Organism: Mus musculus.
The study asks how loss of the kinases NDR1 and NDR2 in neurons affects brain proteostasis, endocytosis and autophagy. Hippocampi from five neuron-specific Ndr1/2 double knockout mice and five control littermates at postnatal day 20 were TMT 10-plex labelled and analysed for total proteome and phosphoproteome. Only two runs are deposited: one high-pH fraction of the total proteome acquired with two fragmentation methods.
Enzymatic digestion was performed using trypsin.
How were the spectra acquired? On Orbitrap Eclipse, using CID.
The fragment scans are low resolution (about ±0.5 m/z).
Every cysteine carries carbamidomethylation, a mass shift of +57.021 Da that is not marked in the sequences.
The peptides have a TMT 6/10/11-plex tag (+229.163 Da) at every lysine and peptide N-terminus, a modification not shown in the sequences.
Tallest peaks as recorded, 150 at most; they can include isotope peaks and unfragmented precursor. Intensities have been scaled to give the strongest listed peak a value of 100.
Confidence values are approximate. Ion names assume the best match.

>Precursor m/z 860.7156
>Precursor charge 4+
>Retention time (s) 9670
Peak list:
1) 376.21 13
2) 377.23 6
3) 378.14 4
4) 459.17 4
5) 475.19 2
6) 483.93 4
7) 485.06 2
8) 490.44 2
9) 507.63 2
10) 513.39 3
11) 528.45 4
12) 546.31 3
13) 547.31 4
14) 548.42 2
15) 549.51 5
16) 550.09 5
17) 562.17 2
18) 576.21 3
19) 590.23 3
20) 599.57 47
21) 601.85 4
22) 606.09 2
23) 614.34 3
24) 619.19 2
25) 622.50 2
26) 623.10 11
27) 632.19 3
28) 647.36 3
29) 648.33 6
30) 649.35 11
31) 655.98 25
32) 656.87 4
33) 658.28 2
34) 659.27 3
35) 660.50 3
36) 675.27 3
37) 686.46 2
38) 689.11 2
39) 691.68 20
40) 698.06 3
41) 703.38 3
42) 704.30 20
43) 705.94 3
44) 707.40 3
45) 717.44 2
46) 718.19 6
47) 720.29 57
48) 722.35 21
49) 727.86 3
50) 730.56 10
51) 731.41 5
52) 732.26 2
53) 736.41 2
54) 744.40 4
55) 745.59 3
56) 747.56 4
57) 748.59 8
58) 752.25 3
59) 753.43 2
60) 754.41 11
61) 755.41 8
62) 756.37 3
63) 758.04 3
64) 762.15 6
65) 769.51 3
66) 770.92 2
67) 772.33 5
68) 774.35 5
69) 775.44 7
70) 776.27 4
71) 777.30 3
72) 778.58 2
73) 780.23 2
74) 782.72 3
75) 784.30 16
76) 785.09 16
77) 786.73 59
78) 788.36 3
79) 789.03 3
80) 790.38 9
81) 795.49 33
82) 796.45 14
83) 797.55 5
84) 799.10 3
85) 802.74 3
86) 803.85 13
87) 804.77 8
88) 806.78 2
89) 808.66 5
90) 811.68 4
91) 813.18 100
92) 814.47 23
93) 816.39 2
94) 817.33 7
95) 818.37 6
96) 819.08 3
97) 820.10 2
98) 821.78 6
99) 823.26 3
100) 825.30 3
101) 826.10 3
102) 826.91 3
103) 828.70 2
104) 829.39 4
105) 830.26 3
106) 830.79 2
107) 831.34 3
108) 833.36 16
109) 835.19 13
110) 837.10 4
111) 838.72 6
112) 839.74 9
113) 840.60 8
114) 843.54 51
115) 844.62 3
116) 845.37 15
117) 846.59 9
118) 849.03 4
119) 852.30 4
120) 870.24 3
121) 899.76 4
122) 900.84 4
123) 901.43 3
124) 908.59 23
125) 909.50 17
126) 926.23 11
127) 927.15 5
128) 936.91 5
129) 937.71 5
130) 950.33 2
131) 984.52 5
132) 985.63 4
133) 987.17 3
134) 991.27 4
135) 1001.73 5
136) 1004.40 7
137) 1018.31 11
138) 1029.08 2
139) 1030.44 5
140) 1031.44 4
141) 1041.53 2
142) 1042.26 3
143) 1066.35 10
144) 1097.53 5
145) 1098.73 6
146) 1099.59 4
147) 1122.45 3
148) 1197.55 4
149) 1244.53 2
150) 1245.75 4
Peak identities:
- 376.21: y1
- 513.39: y2
- 1197.55: y8
- 599.57: y8++
- 655.98: y9++
- 691.68: y10++
- 720.29: y11++
- 813.18: y13++
- 926.23: y15++
- 754.41: b5
- 984.52: b7
- 623.10: b9++
- 795.49: b12++
- 908.59: b14++
- 833.36: y5-NH3
Plausible peptides:
#1 ANILITELFDTELIGEGALPSYEHAHK (0.99)
Molecular formula: C151[13C]8H249N35[15N]2O47; Calculated mass: 3438.8441 Da; Precursor error: -3.1 ppm; Bond coverage: 11 of 26; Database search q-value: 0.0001; Protein: Protein arginine N-methyltransferase 7 (Prmt7, Q922X9); Residues: 138-164; Species: Mus musculus